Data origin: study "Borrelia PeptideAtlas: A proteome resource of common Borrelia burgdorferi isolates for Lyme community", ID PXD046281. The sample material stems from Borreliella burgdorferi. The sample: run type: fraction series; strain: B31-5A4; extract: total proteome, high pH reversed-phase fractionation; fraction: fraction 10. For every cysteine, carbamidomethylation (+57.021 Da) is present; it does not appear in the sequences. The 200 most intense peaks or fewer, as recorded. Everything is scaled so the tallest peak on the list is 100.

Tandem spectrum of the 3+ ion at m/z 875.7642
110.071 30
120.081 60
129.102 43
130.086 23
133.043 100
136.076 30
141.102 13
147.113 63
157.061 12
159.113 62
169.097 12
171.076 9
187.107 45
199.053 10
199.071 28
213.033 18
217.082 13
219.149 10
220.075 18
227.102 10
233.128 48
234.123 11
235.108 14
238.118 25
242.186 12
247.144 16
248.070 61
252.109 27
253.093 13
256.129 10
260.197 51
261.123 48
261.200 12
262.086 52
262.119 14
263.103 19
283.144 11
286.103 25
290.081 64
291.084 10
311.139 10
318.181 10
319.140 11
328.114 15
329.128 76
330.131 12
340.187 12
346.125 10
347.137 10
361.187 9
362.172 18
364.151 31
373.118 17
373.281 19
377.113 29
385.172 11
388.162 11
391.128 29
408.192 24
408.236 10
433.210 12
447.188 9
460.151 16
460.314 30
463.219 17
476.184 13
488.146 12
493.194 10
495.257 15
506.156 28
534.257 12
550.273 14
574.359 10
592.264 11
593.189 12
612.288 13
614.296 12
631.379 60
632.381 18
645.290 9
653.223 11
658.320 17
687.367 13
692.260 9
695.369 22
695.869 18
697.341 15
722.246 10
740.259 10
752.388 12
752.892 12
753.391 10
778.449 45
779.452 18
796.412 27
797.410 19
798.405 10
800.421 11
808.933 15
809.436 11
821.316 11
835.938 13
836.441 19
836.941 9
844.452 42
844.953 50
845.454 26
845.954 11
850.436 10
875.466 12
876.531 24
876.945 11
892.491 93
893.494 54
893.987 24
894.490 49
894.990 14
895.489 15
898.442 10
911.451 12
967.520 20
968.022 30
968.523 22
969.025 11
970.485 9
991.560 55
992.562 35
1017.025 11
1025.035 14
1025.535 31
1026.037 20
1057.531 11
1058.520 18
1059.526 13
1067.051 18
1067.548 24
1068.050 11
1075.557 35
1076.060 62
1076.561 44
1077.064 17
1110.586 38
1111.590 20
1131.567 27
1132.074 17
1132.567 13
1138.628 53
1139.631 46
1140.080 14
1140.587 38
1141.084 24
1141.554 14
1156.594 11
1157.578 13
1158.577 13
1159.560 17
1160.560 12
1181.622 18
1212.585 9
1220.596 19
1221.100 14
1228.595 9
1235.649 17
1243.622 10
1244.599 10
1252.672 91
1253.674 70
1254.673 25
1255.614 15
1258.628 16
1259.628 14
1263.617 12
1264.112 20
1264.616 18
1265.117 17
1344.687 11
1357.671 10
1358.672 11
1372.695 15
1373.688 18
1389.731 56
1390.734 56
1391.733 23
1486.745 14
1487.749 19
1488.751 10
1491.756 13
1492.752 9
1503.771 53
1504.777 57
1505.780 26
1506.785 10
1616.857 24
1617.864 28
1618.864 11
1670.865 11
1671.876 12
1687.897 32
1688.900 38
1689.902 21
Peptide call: VSCETDFVALNHNFVNFGNSLIK
Probability: 99%
PTMs: only the fixed ones | Error: +0.6 ppm | Bonds covered: 21 of 22
Annotated peaks: Imm-C(cam) (133.04); y8 (892.49); y11 (1252.67); b3-18 (329.13); y11+i (1253.67); internal CE (290.08); y1 (147.11); a2 (159.11); y19^2+i (1076.06); internal SC (248.07); Imm-F (120.08); y6 (631.38); y13+i (1504.78); y12 (1389.73); y12+i (1390.73); y9 (991.56); y8+i (893.49); y13 (1503.77); y10 (1138.63); internal CE-28 (262.09); y2 (260.20); y15^2+i (844.95); y8+2i (894.49); y10+i (1139.63); y7 (778.45); b2 (187.11); y19^2+2i (1076.56); y1-18 (129.10); y15^2 (844.45); y15+i (1688.90); y19^2 (1075.56); y9+i (992.56); y15 (1687.90); y18^2+i (1025.54); internal TDF (364.15); Imm-H (110.07); y4 (460.31); y17^2+i (968.02); internal CET (391.13); internal SCE (377.11); y14+i (1617.86); internal TD-18 (199.07); internal CETD (506.16); internal NH (252.11); y20-17^2 (1131.57); y15^2+2i (845.45); y13+2i (1505.78); y11+2i (1254.67); y14 (1616.86); y19-17^2+i (1067.55); y1-17 (130.09); y12+2i (1391.73); y12^2 (695.37); y17^2+2i (968.52); y15+2i (1689.90); y17^2 (967.52); y18^2+2i (1026.04); y22^2+i (1264.11); y15-17^2+i (836.44); y13-17+i (1487.75); y3 (373.28); internal DF (263.10); y6+i (632.38); y22^2+2i (1264.62); internal SC-28 (220.08); internal DFV (362.17); y12^2+i (695.87); y12-17+i (1373.69); y7+i (779.45); y19-17^2 (1067.05); internal TDFV (463.22); y20-17^2+i (1132.07); internal CET-18 (373.12); y19^2+3i (1077.06); y22^2+3i (1265.12); y11-17 (1235.65); internal FV (247.14); y8+3i (895.49); y12-17 (1372.70); y14^2 (808.93); internal ETD-18 (328.11); y13-17 (1486.75); y18^2 (1025.04); internal NF (262.12); internal DF-28 (235.11); y20^2 (1140.08); y20-17^2+2i (1132.57); internal TD (217.08); b4 (476.18); y15-17^2 (835.94); y13^2+i (752.89); b3-18+i (330.13); internal DFVA (433.21); b2-18 (169.10); y13^2 (752.39); y2-18 (242.19); y2+i (261.20); y15-17+i (1671.88); y22^2 (1263.62); y14-17^2 (800.42); y14^2+i (809.44); y19-17^2+2i (1068.05); y15-17 (1670.87); y17^2+3i (969.03); b7-18 (821.32); a3 (319.14); y15^2+3i (845.95); internal NF-28 (234.12); y14+2i (1618.86); internal FV-28 (219.15); internal FVA (318.18); b3 (347.14); y5 (574.36); internal ETDF (493.19); internal CE+i (291.08); y13-17+2i (1488.75); y13+3i (1506.79); y13^2+2i (753.39); internal ETD (346.13); b6 (692.26); y15-17^2+2i (836.94); internal NFV (361.19)